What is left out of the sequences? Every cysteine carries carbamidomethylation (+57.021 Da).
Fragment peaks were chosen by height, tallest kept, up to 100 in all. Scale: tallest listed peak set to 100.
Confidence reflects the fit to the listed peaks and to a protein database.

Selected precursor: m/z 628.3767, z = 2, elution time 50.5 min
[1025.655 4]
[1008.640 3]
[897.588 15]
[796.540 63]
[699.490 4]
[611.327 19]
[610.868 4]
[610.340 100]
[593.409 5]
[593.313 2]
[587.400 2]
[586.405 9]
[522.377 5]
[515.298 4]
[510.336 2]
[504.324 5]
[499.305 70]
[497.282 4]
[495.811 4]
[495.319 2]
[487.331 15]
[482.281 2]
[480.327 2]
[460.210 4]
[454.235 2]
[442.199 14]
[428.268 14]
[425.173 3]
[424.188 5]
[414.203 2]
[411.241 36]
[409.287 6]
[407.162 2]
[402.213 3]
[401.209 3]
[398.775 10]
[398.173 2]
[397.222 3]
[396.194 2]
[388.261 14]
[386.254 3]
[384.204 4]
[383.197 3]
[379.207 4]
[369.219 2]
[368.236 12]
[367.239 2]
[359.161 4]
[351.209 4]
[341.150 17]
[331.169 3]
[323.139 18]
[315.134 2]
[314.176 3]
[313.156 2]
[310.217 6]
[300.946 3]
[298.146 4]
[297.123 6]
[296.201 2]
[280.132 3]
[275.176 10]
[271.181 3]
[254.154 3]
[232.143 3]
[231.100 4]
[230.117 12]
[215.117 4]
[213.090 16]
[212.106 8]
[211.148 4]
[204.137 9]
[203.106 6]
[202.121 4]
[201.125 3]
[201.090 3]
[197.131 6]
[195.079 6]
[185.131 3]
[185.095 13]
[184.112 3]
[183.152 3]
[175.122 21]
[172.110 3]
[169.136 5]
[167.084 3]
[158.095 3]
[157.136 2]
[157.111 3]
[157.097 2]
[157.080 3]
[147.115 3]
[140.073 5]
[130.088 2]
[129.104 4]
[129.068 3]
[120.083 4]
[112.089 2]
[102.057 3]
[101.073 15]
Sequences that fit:
  ETQTPLVVLAGK: 99%
Calculated monoisotopic mass: 1254.7184 Da
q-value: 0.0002
Assignments: 101.073 immonium Q | 102.057 a1 | 129.104 y1-H2O | 130.088 y1-NH3 | 147.115 y1 | 203.106 a2 | 204.137 y2 | 213.090 b2-H2O | 231.100 b2 | 275.176 y3 | 310.217 int PLV | 331.169 a3 | 341.150 b3-H2O | 359.161 b3 | 388.261 y4 | 398.775 y8^2 | 409.287 int PLVV | 442.199 b4-H2O | 460.210 b4 | 487.331 y5 | 504.324 y10-H2O^2 | 586.405 y6 | 593.409 int PLVVLA | 699.490 y7 | 796.540 y8 | 897.588 y9 | 1025.655 y10

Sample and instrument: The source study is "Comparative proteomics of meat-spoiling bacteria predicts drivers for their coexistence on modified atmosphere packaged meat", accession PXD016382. Sample details: material: bacterial cells; medium: meat simulation medium; time: exponential growth phase. The protease used was trypsin. Spectra were recorded on Q Exactive HF-X using HCD fragmentation.